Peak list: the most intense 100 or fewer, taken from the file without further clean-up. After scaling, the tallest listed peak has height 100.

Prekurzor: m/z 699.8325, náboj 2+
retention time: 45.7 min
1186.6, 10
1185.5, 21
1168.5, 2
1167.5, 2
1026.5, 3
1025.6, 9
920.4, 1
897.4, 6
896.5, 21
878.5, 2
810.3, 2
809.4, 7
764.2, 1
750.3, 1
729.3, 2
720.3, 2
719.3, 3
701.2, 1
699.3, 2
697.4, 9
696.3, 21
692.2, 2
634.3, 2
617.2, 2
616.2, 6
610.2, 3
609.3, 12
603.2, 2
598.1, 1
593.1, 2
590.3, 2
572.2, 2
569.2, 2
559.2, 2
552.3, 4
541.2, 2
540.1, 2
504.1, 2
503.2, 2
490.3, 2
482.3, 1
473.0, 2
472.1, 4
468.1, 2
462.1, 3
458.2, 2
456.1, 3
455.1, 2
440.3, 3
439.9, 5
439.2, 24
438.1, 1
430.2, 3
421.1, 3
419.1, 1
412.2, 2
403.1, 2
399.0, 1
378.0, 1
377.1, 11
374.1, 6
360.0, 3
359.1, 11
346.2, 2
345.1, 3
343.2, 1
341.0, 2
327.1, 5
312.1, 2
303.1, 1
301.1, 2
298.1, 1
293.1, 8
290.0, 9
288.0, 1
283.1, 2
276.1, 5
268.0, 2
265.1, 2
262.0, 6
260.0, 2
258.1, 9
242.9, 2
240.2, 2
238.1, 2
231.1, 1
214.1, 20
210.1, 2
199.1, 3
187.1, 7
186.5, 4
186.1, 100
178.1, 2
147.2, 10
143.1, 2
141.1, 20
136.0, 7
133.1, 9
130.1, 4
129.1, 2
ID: [Carbamidomethyl]-GVC[Carbamidomethyl]ESISGIYEK
How sure: 60%
Neutral mass: 1397.650 Da
Identified fragments: 129.1 (y1-H2O), 130.1 (y1-NH3), 136.0 (imm. Y), 147.2 (y1), 186.1 (a2), 214.1 (b2), 258.1 (y2-H2O), 276.1 (y2), 374.1 (b3), 439.2 (y3), 552.3 (y4), 609.3 (y5), 610.2 (y5 isotope), 696.3 (y6), 697.4 (y6 isotope), 809.4 (y7), 810.3 (y7 isotope), 878.5 (y8-H2O), 896.5 (y8), 897.4 (y8 isotope), 1025.6 (y9), 1026.5 (y9 isotope), 1167.5 (y10-H2O), 1185.5 (y10), 1186.6 (y10 isotope)

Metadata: The proteins had been digested by trypsin. Ion dissociation was performed by HCD. Fragment m/z values are accurate only to about 0.5.